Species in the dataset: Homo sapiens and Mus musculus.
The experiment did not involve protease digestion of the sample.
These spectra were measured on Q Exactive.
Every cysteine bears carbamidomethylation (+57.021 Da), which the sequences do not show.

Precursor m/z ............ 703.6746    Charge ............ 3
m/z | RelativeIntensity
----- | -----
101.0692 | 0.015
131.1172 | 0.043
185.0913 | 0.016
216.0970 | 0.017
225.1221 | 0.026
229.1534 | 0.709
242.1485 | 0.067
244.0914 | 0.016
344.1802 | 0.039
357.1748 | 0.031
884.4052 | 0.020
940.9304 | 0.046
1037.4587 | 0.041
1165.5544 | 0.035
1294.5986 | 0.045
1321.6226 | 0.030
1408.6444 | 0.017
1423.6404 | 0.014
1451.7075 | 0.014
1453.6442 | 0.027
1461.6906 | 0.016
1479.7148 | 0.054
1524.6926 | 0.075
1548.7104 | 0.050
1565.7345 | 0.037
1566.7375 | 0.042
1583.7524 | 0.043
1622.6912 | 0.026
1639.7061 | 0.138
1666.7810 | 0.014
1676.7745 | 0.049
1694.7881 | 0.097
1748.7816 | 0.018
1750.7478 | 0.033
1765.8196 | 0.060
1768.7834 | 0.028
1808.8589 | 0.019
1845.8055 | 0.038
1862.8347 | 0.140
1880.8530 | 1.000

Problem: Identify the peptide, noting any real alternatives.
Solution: LQDTEEKSRSFSASQADPL
Probability correct: 0.99
Other possibilities: none close

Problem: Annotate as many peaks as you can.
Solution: immonium Q 101.0692; int SQ 216.0970; b_2-NH3 225.1221; y_2 229.1534; b_2 242.1485; int QD 244.0914; y_3 344.1802; b_3 357.1748; b_17(2+) 940.9304; b_11 1321.6226; b_13-H2O 1461.6906; b_14-H2O 1548.7104; b_14 1566.7375; b_15-H2O 1676.7745; b_15 1694.7881; b_16 1765.8196; b_17-H2O 1862.8347; b_17 1880.8530

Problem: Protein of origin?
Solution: Pro-glucagon (GCG, P01275, Homo sapiens), residues 23 to 41.